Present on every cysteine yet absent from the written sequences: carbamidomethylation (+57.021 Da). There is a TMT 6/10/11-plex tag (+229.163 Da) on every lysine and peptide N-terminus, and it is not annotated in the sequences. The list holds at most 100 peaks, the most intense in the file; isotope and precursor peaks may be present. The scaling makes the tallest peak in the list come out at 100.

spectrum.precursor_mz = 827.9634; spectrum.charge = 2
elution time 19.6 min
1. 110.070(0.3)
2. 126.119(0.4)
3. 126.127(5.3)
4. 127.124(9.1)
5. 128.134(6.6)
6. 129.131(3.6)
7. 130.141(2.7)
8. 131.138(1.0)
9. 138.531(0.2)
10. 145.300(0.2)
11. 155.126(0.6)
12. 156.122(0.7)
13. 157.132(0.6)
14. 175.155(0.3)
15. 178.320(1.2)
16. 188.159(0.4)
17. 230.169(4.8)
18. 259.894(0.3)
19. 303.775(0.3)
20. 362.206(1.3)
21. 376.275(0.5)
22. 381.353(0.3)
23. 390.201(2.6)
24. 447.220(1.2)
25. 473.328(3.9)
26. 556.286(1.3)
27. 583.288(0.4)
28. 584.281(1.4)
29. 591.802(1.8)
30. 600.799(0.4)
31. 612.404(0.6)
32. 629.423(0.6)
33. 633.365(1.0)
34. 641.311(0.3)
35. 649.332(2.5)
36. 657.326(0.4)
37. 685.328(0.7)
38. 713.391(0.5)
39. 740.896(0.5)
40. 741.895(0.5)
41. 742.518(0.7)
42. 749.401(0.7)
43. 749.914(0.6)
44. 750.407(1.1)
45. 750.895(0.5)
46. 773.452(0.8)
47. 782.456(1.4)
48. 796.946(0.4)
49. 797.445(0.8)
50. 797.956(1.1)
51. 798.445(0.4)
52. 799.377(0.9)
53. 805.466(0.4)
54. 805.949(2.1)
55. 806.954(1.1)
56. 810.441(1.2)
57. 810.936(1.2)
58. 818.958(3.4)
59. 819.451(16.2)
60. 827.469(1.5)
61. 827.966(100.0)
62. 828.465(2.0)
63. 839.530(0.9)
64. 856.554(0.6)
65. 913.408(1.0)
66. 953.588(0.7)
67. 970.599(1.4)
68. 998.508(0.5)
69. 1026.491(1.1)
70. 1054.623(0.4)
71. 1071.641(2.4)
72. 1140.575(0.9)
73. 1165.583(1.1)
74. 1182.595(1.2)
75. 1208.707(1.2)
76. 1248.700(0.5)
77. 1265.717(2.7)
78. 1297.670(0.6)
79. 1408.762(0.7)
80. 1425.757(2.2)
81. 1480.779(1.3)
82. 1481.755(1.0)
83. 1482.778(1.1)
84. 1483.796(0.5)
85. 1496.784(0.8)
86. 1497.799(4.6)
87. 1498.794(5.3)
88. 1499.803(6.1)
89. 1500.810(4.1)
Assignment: CGHTNNLRPK (prob. 99%)
Modifications: only the fixed ones; Protein match: Ubiquitin-ribosomal protein eL40 fusion protein (UBA52, P62987); Taxon: Homo sapiens; Order not shown by the fragments: none
Identified fragments: 110.07 = imm H, 126.12 = tag reporter, 126.13 = tag reporter, 127.12 = tag reporter, 128.13 = tag reporter, 129.13 = tag reporter, 130.14 = tag reporter, 131.14 = tag reporter, 230.17 = whole tag, 362.21 = a(1), 376.28 = y(1), 390.20 = b(1), 447.22 = b(2), 473.33 = y(2), 556.29 = a(3), 583.29 = b(8)-NH3++, 584.28 = b(3), 591.80 = b(8)++, 612.40 = y(3)-NH3, 629.42 = y(3), 633.37 = y(9)++, 685.33 = b(4), 742.52 = y(4), 799.38 = b(5), 818.96 = parent-H2O++, 819.45 = parent-NH3++, 827.97 = parent++, 828.47 = parent++ isotope, 839.53 = y(5)-NH3, 856.55 = y(5), 913.41 = b(6), 970.60 = y(6), 998.51 = a(7), 1026.49 = b(7), 1054.62 = y(7)-NH3, 1071.64 = y(7), 1165.58 = b(8)-NH3, 1182.60 = b(8), 1208.71 = y(8), 1248.70 = y(9)-NH3, 1265.72 = y(9)

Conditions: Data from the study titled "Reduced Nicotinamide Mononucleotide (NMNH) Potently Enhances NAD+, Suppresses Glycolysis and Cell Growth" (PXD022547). The biological material was derived from Homo sapiens. Sample details: material: cultured cells. Enzymatic digestion was performed using trypsin. Note that the data were acquired on Orbitrap Fusion Lumos with HCD fragmentation.